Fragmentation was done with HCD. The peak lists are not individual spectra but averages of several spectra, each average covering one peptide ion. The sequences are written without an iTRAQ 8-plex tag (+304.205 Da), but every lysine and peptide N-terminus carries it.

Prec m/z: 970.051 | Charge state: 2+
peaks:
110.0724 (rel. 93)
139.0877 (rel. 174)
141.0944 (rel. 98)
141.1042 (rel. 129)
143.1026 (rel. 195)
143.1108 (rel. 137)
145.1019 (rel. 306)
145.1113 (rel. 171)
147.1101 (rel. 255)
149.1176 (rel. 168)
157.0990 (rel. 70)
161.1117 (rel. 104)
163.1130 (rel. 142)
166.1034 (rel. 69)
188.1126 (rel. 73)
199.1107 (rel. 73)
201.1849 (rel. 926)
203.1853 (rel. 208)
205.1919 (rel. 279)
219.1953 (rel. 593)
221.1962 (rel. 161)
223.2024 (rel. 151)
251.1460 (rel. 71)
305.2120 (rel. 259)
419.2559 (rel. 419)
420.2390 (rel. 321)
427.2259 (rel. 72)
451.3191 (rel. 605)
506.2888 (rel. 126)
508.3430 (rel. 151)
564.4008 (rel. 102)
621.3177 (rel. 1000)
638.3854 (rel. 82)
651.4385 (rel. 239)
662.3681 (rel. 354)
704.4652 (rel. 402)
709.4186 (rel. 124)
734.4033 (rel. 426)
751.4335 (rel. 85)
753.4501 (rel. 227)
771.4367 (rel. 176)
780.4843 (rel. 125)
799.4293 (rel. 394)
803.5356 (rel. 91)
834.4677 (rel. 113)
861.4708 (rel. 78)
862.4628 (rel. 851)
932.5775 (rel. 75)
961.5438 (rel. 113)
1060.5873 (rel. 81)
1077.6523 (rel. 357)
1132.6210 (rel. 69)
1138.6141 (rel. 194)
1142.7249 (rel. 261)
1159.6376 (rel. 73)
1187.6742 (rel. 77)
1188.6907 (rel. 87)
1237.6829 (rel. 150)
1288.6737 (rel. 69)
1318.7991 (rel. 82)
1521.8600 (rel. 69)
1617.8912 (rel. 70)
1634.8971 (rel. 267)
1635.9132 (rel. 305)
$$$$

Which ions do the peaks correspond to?
y1 (451.3191), y2 (564.4008), y3 (651.4385), y4 (780.4843), y7 (1077.6523), y9 (1318.7991), b1 (419.2559), b2 (506.2888), b3 (621.3177), b4 (734.4033), b5 (862.4628), b8 (1159.6376), b9 (1288.6737), y8-NH3 (1188.6907), a5 (834.4677), p-NH3^2 (961.5438), internal-PTVE (427.2259), tag ion (305.2120)

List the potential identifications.
NSDIQPTVESLK (99%)

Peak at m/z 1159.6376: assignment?
The ion at m/z 1159.6376 is b8, corresponding to the first 8 residues (NSDIQPTV), charge 1+.

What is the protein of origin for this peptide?
Histidine-binding periplasmic protein (hisJ, P0AEU0), residues 121 to 132.